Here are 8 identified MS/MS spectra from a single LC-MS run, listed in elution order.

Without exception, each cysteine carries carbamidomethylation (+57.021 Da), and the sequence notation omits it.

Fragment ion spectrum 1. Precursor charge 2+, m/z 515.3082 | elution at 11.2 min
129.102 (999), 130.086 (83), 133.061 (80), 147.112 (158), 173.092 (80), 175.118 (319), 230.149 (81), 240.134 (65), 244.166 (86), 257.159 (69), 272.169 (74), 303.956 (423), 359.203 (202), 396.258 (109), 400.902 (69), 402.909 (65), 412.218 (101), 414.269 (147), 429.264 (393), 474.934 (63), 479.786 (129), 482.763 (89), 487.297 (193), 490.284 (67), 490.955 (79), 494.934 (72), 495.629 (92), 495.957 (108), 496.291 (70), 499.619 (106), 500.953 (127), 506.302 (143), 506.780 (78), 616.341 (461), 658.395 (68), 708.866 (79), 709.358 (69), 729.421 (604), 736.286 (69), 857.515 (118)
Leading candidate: ATKLEKPSR
Confidence in the match: 99%
Runners-up: none
From protein: Nitric oxide synthase-interacting protein (NOSIP, Q9Y314) | Order not shown by the fragments: P7-S8
Labelled peaks: 173.092 [b2], 175.118 [y1], 230.149 [internal TK], 359.203 [y3], 396.258 [b4-H2O], 414.269 [b4], 429.264 [y7^2], 479.786 [y8^2], 487.297 [y4], 506.302 [p-H2O^2], 616.341 [y5], 729.421 [y6], 857.515 [y7]

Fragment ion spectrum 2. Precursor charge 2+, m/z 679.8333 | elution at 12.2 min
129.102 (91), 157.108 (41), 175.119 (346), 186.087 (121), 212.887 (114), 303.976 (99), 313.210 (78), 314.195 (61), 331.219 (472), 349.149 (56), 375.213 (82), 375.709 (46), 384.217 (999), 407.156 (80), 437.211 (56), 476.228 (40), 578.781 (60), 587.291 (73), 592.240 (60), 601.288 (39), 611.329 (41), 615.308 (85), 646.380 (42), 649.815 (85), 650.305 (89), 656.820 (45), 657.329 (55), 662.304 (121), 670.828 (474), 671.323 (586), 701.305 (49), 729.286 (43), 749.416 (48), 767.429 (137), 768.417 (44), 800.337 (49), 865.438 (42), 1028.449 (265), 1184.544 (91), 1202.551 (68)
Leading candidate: GQYQDHAIDRR
Confidence in the match: 99%
Runners-up: none
From protein: Scaffold attachment factor B2 (SAFB2, Q14151) | Order not shown by the fragments: G1-Q2, Q4-D5, I8-D9
Labelled peaks: 157.108 [y1-H2O], 175.119 [y1], 186.087 [b2], 313.210 [y2-H2O], 314.195 [y2-NH3], 331.219 [y2], 349.149 [b3], 375.213 [y6-H2O^2], 375.709 [y6-NH3^2], 384.217 [y6^2], 407.156 [internal YQD], 437.211 [internal DHAI], 578.781 [y9-NH3^2], 587.291 [y9^2], 592.240 [b5], 670.828 [p-H2O^2], 671.323 [p-NH3^2], 701.305 [a6], 729.286 [b6], 749.416 [y6-H2O], 767.429 [y6], 800.337 [b7], 865.438 [y7-NH3], 1028.449 [b9], 1184.544 [b10]

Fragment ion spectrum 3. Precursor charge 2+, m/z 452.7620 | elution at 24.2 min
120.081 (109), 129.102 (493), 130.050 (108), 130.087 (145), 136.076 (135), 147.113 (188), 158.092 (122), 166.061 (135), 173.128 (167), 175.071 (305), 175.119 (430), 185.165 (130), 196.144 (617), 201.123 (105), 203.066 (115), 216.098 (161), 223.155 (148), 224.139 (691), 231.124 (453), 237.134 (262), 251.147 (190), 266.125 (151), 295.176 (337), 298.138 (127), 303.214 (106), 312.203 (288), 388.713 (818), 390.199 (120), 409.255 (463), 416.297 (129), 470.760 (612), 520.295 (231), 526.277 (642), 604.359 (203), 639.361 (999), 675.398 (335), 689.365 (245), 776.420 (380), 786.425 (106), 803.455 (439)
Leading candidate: KHLGFFR
Confidence in the match: 99%
Runners-up: none
From protein: rRNA-processing protein UTP23 homolog (UTP23, Q9BRU9) | Order not shown by the fragments: G4-F6
Labelled peaks: 120.081 [imm F], 158.092 [y1-NH3], 175.119 [y1], 388.713 [y6^2], 526.277 [y4], 639.361 [y5], 776.420 [y6]

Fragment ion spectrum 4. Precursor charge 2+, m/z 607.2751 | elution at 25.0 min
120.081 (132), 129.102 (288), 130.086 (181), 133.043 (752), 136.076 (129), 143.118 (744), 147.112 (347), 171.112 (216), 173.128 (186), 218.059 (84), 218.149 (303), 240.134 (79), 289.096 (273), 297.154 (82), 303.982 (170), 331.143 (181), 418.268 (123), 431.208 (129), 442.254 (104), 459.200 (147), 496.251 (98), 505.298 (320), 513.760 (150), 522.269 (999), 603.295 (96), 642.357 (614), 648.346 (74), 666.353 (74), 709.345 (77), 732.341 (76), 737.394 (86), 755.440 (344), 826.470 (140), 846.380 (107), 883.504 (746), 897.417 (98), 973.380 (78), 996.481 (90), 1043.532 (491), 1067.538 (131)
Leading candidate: YGFNEGHSFR
Confidence in the match: 90%
Runners-up: none
From protein: Large ribosomal subunit protein uL15m (MRPL15, Q9P015) | Order not shown by the fragments: Y1-F3, G6-R10
Labelled peaks: 120.081 [imm F], 136.076 [imm Y], 603.295 [y5], 732.341 [y6], 846.380 [y7]
Probable second peptide in the scan: GLCGAIHSSIAK/2 at m/z 607.32, with 147.112 [y1], 171.112 [b2], 218.149 [y2], 331.143 [b3], 418.268 [y4], 459.200 [b5], 505.298 [y5], 642.357 [y6], 709.345 [b7], 755.440 [y7], 883.504 [y9], 1043.532 [y10]

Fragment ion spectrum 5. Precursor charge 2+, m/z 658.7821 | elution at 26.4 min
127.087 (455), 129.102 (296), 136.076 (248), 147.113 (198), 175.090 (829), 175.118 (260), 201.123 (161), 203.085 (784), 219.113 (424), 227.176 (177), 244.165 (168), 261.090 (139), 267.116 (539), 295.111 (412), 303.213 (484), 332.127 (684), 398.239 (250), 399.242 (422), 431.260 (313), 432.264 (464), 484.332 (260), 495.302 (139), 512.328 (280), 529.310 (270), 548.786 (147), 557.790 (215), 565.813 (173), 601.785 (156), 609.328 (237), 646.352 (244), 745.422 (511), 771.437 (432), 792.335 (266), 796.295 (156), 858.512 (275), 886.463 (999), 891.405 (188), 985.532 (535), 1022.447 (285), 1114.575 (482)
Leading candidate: YMMVDSAEDQK
Confidence in the match: 90%
Runners-up: none
From protein: CUE domain-containing protein 2 (CUEDC2, Q9H467) | Order not shown by the fragments: Y1-M2, D5-Q10
Labelled peaks: 129.102 [y1-H2O], 136.076 [imm Y], 147.113 [y1], 267.116 [a2], 295.111 [b2], 792.335 [y7], 891.405 [y8], 1022.447 [y9]
Probable second peptide in the scan: AMEVDIEERPK/2 at m/z 658.83, with 203.085 [b2], 244.165 [y2], 332.127 [b3], 529.310 [y4], 771.437 [y6], 886.463 [y7], 985.532 [y8], 1114.575 [y9]

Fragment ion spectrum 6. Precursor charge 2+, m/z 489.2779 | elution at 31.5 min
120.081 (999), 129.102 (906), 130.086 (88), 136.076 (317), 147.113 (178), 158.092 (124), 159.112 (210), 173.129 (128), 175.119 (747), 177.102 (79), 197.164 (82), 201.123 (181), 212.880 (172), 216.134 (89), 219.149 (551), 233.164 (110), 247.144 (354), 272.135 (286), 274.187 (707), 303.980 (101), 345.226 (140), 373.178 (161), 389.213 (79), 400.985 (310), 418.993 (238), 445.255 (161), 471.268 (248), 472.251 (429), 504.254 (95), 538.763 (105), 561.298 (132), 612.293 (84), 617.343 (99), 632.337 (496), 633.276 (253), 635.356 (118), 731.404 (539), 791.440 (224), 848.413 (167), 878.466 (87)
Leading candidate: VFVATDAVR
Confidence in the match: 99%
Runners-up: none
From protein: GDP-fucose protein O-fucosyltransferase 2 (POFUT2, Q9Y2G5) | Order not shown by the fragments: T5-D6
Labelled peaks: 120.081 [imm F], 158.092 [y1-NH3], 175.119 [y1], 219.149 [a2], 247.144 [b2], 274.187 [y2], 345.226 [y3], 561.298 [y5], 632.337 [y6], 731.404 [y7], 878.466 [y8]

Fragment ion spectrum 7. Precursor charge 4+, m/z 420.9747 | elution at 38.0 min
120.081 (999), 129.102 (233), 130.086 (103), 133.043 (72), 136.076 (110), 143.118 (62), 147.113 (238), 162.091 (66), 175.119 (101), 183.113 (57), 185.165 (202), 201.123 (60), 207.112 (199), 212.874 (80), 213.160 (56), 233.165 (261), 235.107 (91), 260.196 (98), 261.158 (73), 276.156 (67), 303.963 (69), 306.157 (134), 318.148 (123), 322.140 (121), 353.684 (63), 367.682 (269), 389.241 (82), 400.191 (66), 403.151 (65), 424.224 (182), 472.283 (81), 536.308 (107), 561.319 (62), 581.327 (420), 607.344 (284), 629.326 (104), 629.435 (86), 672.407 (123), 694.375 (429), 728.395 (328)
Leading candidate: DRPHEVLLCSDLVK
Confidence in the match: 90%
Runners-up: none
From protein: MICOS complex subunit MIC25 (CHCHD6, Q9BRQ6) | Order not shown by the fragments: D1-E5, L8-C9, S10-V13
Labelled peaks: 129.102 [y1-H2O], 130.086 [y1-NH3], 133.043 [imm C(cam)], 147.113 [y1], 318.148 [b5^2], 367.682 [b6^2], 424.224 [b7^2], 561.319 [y5]

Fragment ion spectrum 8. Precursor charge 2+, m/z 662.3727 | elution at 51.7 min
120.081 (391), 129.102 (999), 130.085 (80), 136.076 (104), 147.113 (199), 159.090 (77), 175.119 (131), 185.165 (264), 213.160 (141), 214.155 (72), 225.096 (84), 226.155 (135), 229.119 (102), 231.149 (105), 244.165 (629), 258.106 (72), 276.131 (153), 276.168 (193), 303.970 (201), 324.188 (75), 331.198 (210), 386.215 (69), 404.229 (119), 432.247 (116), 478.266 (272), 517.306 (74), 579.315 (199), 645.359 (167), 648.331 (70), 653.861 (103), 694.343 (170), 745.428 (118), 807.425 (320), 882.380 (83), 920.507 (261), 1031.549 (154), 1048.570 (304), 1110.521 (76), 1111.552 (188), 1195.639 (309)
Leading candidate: KFQILDFTSPK
Confidence in the match: 99%
Runners-up: none
From protein: Large ribosomal subunit protein uL1m (MRPL1, Q9BYD6) | Order not shown by the fragments: none
Labelled peaks: 120.081 [imm F], 129.102 [y1-H2O], 130.085 [y1-NH3], 147.113 [y1], 226.155 [y2-H2O], 229.119 [internal LD], 244.165 [y2], 276.168 [b2], 331.198 [y3], 386.215 [b3-H2O], 404.229 [b3], 432.247 [y4], 579.315 [y5], 653.861 [p-NH3^2], 694.343 [y6], 745.428 [b6], 807.425 [y7], 920.507 [y8], 1031.549 [y9-NH3], 1048.570 [y9], 1195.639 [y10]

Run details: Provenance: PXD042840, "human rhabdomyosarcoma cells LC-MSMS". In terms of species, the sample is from Homo sapiens. Conditions of this sample: run type: blank. Proteolysis: trypsin. Setup: Q Exactive HF, HCD.